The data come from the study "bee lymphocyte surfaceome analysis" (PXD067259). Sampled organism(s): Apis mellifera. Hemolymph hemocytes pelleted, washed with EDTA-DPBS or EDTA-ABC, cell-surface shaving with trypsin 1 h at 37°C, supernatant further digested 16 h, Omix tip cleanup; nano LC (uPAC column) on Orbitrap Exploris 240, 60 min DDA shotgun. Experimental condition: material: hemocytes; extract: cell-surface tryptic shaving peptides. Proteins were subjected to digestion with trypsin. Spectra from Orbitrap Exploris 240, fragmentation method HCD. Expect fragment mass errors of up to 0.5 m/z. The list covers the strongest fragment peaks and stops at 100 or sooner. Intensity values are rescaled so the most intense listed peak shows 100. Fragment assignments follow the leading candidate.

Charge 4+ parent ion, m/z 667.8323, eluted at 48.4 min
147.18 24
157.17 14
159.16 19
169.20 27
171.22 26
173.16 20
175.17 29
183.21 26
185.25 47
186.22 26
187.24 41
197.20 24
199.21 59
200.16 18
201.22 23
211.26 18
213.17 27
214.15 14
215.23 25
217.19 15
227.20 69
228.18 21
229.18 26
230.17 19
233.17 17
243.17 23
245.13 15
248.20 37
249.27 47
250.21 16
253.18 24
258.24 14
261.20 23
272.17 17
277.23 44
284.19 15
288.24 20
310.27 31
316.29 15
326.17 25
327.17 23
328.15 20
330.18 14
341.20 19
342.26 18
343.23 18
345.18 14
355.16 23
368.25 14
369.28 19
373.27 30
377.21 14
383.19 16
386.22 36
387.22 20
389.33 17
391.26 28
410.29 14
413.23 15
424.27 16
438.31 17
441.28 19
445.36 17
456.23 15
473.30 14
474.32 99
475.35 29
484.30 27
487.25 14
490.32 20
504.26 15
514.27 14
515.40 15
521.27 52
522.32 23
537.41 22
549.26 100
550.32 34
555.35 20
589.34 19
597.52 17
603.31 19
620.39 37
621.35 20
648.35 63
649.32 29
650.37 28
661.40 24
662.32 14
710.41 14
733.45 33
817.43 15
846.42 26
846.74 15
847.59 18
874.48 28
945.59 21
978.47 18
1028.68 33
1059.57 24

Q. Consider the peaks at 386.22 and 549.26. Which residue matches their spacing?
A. Measured gap 163.04 versus residue mass 163.06: a match to tyrosine (Y).

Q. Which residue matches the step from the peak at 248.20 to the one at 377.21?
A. Measured gap 129.01 versus residue mass 129.04: a match to glutamate (E).

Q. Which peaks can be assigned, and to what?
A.
y1 +K	147.18
y2 +T	248.20
y3 +E	377.21
y4 +P	474.32
y5 +D	589.34
y7 +EV	817.43
b2 +RD	272.17
b3 +N	386.22
b4 +Y	549.26
b6^2 +VP	373.27
b7 +E	874.48
b8^2 +V	487.25
b3-H2O	368.25
a5	620.39
b5 or y11^2	648.35
y4 isotope	475.35
b4 isotope	550.32

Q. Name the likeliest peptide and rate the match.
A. RDNYVPEVSALEHDIIEVDPETK
How sure: 0.99

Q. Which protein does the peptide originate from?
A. Small ribosomal subunit protein eS17 (724233, A0A7M7GNT9), residues 81 to 103.

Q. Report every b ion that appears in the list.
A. b2, b3, b4, b6, b7 and b8.